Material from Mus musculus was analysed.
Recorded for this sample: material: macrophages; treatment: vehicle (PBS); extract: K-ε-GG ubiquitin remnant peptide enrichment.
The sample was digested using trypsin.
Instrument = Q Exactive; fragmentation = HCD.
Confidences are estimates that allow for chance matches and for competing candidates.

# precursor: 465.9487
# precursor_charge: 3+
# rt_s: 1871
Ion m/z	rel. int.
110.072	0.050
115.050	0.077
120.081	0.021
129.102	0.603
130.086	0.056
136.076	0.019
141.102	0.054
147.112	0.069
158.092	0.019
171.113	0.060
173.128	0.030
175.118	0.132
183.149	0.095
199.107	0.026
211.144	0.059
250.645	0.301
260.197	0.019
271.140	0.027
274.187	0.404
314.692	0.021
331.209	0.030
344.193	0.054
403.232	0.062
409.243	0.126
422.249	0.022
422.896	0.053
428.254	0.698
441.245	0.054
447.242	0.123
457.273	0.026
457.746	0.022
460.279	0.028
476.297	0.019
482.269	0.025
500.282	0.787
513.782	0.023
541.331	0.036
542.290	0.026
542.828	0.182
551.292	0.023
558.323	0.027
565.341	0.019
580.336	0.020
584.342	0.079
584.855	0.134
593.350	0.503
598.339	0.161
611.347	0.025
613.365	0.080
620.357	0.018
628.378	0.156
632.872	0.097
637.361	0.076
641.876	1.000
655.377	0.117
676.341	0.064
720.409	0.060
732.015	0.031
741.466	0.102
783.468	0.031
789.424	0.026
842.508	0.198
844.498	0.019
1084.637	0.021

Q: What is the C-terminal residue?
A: R (arginine).

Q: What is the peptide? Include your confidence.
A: LPTK[+114.0429]TLKPEVR
P(correct): 0.99

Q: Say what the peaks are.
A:
* 641.876 = y10^2
* 500.282 = y4
* 428.254 = y10^3
* 593.350 = y9^2
* 274.187 = y2
* 250.645 = y4^2
* 842.508 = y7
* 542.828 = y8^2
* 628.378 = y5
* 175.118 = y1
* 655.377 = b5
* 741.466 = y6
* 632.872 = y10-H2O^2
* 183.149 = a2
* 584.342 = y9-H2O^2
* 637.361 = b5-H2O
* 403.232 = y3
* 171.113 = int. PT-CO
* 211.144 = b2
* 441.245 = int. PTK[+114.0429]
* 344.193 = int. TK[+114.0429]
* 783.468 = int. PTK[+114.0429]TLK
* 558.323 = int. TK[+114.0429]TL
* 457.273 = int. K[+114.0429]TL
* 199.107 = int. PT
* 542.290 = int. PTK[+114.0429]T
* 482.269 = y4-H2O
* 611.347 = y5-NH3
* 314.692 = y5^2
* 1084.637 = y8
* 158.092 = y1-NH3